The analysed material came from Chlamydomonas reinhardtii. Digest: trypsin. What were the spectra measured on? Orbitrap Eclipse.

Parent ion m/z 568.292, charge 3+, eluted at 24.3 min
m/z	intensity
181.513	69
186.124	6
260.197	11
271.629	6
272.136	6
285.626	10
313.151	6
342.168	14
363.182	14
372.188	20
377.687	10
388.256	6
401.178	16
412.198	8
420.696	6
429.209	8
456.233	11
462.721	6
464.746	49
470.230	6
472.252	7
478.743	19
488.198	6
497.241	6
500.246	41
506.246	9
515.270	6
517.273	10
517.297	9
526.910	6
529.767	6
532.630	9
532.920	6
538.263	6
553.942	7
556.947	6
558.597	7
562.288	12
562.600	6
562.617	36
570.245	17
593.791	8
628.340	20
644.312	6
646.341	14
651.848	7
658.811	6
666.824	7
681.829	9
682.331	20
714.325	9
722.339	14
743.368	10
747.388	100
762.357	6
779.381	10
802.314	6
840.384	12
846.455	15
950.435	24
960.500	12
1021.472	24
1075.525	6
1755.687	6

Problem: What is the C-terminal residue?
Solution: Lysine [K].

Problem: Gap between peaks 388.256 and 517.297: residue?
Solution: The spacing comes out at 129.041. That corresponds to glutamate (E), residue mass 129.043.

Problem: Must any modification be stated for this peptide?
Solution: The answer is no.

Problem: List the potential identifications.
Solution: RDEVKDNVTEEQLK
Match confidence: 0.99

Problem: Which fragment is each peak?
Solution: 260.197 is y2; 272.136 is b2; 363.182 is b6-H2O 2+; 372.188 is b6 2+; 388.256 is y3; 401.178 is b3; 420.696 is b7-NH3 2+; 429.209 is b7 2+; 470.230 is b8-NH3 2+; 472.252 is a4; 478.743 is b8 2+; 488.198 is TEEQ internal; 500.246 is b4; 517.297 is y4; 538.263 is y9 2+; 562.288 is precursor-H2O 3+; 562.617 is precursor-NH3 3+; 593.791 is b10 2+; 628.340 is b5; 646.341 is y5; 651.848 is y11 2+; 722.339 is b12 2+; 743.368 is b6; 747.388 is y6; 840.384 is b7-NH3; 846.455 is y7; 960.500 is y8; 1075.525 is y9

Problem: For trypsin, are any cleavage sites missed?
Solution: missed=2; after R1 and K5.

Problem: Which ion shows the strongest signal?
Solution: At m/z 747.388 the ion is y6, which denotes the last 6 residues (TEEQLK), charge 1+.